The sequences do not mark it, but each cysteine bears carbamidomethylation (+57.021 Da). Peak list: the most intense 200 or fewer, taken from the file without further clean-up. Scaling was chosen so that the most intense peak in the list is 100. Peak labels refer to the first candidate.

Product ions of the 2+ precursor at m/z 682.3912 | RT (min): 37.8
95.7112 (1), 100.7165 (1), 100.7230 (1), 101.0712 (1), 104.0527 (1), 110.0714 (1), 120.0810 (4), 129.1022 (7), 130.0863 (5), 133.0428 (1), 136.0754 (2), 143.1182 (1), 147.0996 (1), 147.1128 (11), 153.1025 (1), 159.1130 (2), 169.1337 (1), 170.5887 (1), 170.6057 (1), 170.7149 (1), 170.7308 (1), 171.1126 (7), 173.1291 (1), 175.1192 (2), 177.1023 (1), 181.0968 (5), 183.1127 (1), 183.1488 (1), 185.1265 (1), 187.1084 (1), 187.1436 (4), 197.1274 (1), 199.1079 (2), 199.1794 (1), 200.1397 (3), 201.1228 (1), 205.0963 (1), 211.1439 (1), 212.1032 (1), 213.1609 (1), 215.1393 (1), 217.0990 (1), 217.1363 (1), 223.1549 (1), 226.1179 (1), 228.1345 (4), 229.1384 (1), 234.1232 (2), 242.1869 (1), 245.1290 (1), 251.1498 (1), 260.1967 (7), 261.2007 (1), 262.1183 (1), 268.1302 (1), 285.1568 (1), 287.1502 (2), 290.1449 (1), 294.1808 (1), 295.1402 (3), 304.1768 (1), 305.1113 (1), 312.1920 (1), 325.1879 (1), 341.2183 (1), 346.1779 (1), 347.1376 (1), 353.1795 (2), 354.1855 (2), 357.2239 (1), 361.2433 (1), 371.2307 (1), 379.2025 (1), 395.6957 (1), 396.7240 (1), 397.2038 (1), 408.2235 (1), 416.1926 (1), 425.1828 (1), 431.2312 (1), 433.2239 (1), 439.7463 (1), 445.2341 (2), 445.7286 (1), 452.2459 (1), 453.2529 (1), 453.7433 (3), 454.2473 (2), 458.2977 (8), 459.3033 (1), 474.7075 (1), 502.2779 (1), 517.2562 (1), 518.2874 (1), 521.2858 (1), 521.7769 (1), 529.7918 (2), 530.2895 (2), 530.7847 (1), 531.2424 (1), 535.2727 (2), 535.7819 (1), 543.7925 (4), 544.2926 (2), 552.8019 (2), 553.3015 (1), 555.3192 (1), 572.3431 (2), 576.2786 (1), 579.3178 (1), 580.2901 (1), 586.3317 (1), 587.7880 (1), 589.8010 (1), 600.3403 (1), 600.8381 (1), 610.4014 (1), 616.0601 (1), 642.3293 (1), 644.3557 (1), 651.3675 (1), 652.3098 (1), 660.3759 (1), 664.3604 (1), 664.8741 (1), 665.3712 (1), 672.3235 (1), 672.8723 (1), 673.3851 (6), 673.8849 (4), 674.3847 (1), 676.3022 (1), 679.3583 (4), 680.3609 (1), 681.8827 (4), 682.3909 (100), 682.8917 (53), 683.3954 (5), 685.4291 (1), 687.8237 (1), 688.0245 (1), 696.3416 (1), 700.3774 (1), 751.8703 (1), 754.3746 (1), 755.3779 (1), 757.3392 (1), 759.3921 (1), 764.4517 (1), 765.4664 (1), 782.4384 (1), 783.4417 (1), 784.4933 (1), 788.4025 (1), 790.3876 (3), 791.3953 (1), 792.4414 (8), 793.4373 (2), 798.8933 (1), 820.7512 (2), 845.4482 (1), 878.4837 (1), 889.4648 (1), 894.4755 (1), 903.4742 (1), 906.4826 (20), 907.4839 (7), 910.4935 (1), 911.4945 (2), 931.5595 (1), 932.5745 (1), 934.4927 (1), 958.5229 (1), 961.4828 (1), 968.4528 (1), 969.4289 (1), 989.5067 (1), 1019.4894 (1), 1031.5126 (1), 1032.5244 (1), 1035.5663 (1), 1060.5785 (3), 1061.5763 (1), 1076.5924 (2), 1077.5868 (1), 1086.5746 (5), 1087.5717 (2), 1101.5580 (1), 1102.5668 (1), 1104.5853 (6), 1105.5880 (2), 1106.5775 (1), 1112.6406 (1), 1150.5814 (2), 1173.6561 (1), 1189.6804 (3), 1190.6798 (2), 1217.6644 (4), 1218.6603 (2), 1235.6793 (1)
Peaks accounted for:
ion	m/z
y1 +K	147.11
y2 +I	260.20
y3 +T	361.24
y4 +P	458.30
y5 +N	572.34
y6 +I	685.43
y7 +V	784.49
y8 +F	931.56
b2 +FR	304.18
b3 +E	433.22
b4 +F	580.29
b5 +V	679.36
b6 +I	792.44
b6^2	396.72
b7 +N	906.48
b7^2	453.74
b9 +PT	1104.59
b10 +I	1217.66
y1-H2O	129.10
y1-NH3	130.09
y2-H2O	242.19
y5-NH3	555.32
b2-NH3	287.15
b3-NH3	416.19
b7-NH3	889.46
b7-NH3^2	445.23
b9-H2O	1086.57
b9-H2O^2	543.79
a7	878.48
a9	1076.59
a10	1189.68
prec-H2O^2	673.39
prec^2	682.39
internal PT-CO	171.11
internal PT-H2O	181.10
internal TI-CO	187.14
internal TI-H2O	197.13
internal PT	199.11
internal IN-CO	200.14
internal NP	212.10
internal VI	213.16
internal TI	215.14
internal IN	228.13
internal PTI-H2O	294.18
internal PTI	312.19
internal INP	325.19
immonium F	120.08
internal IN 13C	229.14
y2 13C	261.20
b7^2 13C	454.25
y4 13C	459.30
b9-H2O^2 13C	544.29
prec-H2O^2 13C	673.88
prec-H2O^2 13C2	674.38
b5 13C	680.36
prec^2 13C	682.89
prec^2 13C2	683.40
b7 13C	907.48
a9 13C	1077.59
b9-H2O 13C	1087.57
b9 13C	1105.59
a10 13C	1190.68
b10 13C	1218.66
Top candidate: FREFVINPTIK [firm, 99%]
Elemental formula: C65H102N16O16; Calculated mass: 1362.7660 Da; Precursor mass error: +1.4 ppm; Matched intensity: 76%; Backbone bonds with an ion: 9 of 10; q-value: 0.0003; Taxon: Psylliodes chrysocephalus; Precursor neutral mass: 1362.768 Da; Residues the ladder does not order: F1-R2

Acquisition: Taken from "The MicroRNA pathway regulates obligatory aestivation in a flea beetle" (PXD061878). Species: Psylliodes chrysocephalus. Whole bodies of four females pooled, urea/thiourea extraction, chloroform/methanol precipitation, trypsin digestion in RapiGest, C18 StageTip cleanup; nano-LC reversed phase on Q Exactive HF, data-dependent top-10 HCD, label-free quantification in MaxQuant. The sample: material: whole body, adult females (pool of 4). Digest: trypsin. Dissociation method: HCD.